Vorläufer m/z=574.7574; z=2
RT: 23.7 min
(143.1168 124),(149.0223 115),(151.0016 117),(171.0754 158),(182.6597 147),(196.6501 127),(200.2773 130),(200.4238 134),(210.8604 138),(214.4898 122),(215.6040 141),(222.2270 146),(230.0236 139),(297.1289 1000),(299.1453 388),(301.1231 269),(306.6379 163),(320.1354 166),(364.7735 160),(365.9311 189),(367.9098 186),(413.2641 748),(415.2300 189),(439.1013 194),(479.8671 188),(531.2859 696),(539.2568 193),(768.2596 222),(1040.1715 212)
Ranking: unknown
Precursor neutral mass: 1147.500 Da

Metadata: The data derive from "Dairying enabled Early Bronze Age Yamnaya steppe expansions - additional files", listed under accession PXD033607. The sample was sourced from Homo sapiens. Dental calculus extracted with a modified single-pot solid-phase-enhanced sample preparation (SP3), trypsin digestion, label-free LC-MS/MS on Q Exactive / Q Exactive HF. Enzymatic digestion was performed using trypsin. The measurements used Q Exactive HF as the mass spectrometer and HCD for fragmentation.